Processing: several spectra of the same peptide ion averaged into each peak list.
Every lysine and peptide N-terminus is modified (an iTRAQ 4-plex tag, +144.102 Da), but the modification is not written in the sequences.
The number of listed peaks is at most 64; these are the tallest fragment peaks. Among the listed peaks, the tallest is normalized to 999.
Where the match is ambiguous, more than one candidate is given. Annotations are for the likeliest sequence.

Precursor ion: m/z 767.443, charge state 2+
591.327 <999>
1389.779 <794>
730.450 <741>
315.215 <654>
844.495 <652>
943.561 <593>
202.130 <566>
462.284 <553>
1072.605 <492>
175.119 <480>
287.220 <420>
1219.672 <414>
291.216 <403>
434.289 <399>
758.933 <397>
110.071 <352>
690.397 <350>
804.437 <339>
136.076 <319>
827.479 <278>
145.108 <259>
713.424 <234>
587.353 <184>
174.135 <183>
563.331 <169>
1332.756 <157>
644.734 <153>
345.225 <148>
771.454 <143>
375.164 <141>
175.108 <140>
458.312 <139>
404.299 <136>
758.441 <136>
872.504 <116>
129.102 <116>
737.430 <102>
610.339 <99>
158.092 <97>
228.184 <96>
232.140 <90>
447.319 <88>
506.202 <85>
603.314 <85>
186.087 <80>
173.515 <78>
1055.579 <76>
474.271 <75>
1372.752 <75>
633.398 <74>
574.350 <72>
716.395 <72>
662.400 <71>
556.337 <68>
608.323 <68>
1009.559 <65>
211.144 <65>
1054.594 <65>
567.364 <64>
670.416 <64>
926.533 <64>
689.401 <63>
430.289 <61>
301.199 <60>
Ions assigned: {"175.119": "y1", "447.319": "y2", "633.398": "y3", "730.450": "y4", "844.495": "y5", "943.561": "y6", "1072.605": "y7", "1219.672": "y8", "610.339": "y8^2", "1332.756": "y9", "202.130": "b1", "315.215": "b2", "462.284": "b3", "591.327": "b4", "690.397": "b5", "804.437": "b6", "158.092": "y1-NH3", "430.289": "y2-NH3", "713.424": "y4-NH3", "926.533": "y6-NH3", "1054.594": "y7-H2O", "1055.579": "y7-NH3", "174.135": "a1", "287.220": "a2", "434.289": "a3", "563.331": "a4", "662.400": "a5", "758.441": "p-H2O^2", "758.933": "p-NH3^2", "556.337": "internal-PWK", "145.108": "whole tag"}
Putative IDs:
#1 GLFEVNPWKR | 99%
Modifications: only the fixed ones
Monoisotopic mass: 1532.8707 Da
Share of listed intensity explained: 67%
Bonds covered: 9 of 9
Residues whose order the peaks leave open: none

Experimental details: Organism(s): Plasmodium falciparum. Fragmentation = HCD.